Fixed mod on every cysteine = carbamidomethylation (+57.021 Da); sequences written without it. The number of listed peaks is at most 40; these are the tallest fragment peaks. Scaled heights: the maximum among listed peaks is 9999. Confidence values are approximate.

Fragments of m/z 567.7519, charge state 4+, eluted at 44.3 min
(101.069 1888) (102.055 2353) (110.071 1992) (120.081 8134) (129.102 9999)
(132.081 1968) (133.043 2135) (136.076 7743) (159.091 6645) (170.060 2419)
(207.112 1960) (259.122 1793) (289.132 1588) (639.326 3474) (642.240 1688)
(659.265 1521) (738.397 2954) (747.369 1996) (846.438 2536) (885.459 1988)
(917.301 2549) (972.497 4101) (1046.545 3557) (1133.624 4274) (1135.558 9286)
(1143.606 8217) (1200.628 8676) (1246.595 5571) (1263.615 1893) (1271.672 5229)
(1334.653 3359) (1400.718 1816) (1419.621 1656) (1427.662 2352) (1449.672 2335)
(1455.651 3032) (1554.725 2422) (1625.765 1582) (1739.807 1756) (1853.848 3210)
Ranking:
- WKDDNCDAQYSFVCKFKG (0.99)
PTMs: only the fixed ones
Elemental formula: C100H142N26O31S2
Monoisotopic mass: 2266.9776 Da
Precursor error: +0.4 ppm
Protein: Lithostathine-1 (Reg1, P43137)
Protein positions: 148-165
Organism: Mus musculus
Observed mass: 2266.978 Da
Labelled peaks:
(101.069 1888) [?] (102.055 2353) [?] (110.071 1992) [?] (120.081 8134) [immonium F] (129.102 9999) [?]
(132.081 1968) [?] (133.043 2135) [immonium C(cam)] (136.076 7743) [immonium Y] (159.091 6645) [immonium W] (170.060 2419) [?]
(207.112 1960) [?] (259.122 1793) [?] (289.132 1588) [internal-CK] (639.326 3474) [y5] (642.240 1688) [b5-NH3]
(659.265 1521) [b5] (738.397 2954) [y6] (747.369 1996) [?] (846.438 2536) [?] (885.459 1988) [y7]
(917.301 2549) [b7-NH3] (972.497 4101) [y8] (1046.545 3557) [?] (1133.624 4274) [?] (1135.558 9286) [y9]
(1143.606 8217) [?] (1200.628 8676) [?] (1246.595 5571) [y10-NH3] (1263.615 1893) [y10] (1271.672 5229) [?]
(1334.653 3359) [y11] (1400.718 1816) [?] (1419.621 1656) [?] (1427.662 2352) [?] (1449.672 2335) [y12]
(1455.651 3032) [?] (1554.725 2422) [?] (1625.765 1582) [?] (1739.807 1756) [?] (1853.848 3210) [?]
Probable co-eluting peptide: QQMWISKQEYDEAGPSIVHRKCF, charge 5, m/z 568.28; its peaks: 747.369 -> y5, 846.438 -> y6, 1143.606 -> y9, 1200.628 -> y10, 1271.672 -> y11

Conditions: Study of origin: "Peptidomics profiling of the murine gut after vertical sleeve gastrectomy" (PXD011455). The sample analysed here came from Mus musculus. The sample: extract: 80% acetonitrile supernatant, HLB solid phase extraction, reduced and alkylated peptides. Enzyme field: none; sample not digested. The experiment used Q Exactive as its mass spectrometer.